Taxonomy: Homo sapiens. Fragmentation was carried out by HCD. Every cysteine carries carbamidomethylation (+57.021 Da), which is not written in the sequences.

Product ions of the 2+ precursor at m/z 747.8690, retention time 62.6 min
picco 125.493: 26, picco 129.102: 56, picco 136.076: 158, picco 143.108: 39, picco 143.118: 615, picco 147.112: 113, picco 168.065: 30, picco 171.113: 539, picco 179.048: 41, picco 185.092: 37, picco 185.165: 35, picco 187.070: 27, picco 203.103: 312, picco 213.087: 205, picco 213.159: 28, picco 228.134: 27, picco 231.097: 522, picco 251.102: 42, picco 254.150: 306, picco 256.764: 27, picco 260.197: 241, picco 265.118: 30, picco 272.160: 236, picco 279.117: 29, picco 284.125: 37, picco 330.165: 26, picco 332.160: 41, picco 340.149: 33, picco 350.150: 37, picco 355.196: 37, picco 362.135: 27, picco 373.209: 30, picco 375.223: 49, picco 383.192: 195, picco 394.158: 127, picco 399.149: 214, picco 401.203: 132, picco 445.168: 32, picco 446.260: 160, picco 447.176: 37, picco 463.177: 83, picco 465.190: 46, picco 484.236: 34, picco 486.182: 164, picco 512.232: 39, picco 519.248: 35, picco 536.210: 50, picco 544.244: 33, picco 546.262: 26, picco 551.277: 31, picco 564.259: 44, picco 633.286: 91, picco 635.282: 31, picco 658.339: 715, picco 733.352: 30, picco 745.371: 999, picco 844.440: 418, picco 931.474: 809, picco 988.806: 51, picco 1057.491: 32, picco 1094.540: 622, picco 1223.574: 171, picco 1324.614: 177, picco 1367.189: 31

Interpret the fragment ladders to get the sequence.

The precursor is at m/z 747.8690, its charge is 2+, and its neutral mass is 1493.723 Da.

y-ion ladder, read starting at the C-terminus, from H2O plus a proton (19.018):
y1 147.112: +128.094 = K
y2 260.197: +113.085 = L/I
y3 375.223: +115.026 = D
y4 446.260: +71.037 = A
y6 658.339: +212.079 = maybe D + P; order not shown
y7 745.371: +87.032 = S
y8 844.440: +99.069 = V
y9 931.474: +87.034 = S
y10 1094.540: +163.066 = Y
y11 1223.574: +129.034 = E
y12 1324.614: +101.040 = T
Going from the last y ion to the whole peptide (MH+): 170.12 = maybe A + V, or G + L/I; order not shown

From a start of one proton (1.007), the b ions read from the N-terminal end:
b2 171.113: +170.106 = maybe A + V, or G + L/I; order not shown
b3 272.160: +101.047 = T
b4 401.203: +129.043 = E

That gives {170.106}TEYSVS{212.079}ADLK; these steps do not settle the rest. Any L could be I.

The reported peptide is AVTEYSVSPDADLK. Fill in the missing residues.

The gap of 170.106 is AV, calculated 170.106.
The gap of 212.079 is PD, calculated 212.080.
Whole peptide: calculated 1493.725 Da, measured 1493.723.

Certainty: 99%
Peak identities: 745.371 y7+, 931.474 y9+, 658.339 y6+, 1094.540 y10+, 143.118 a2+, 171.113 b2+, 231.097 TE internal, 844.440 y8+, 203.103 TE-CO internal, 254.150 b3-H2O+, 260.197 y2+, 272.160 b3+, 399.149 PDAD internal, 213.087 PD internal, 383.192 b4-H2O+, 1324.614 y12+, 1223.574 y11+, 446.260 y4+, 136.076 Imm-Y, 401.203 b4+, 394.158 TEY internal, 147.112 y1+, 633.286 b6-H2O+, 129.102 y1-H2O+, 375.223 y3+, 251.102 YS internal, 512.232 PDADL internal, 284.125 PDA internal, 185.092 SP internal, 373.209 a4+, 187.070 DA internal, 330.165 VTE internal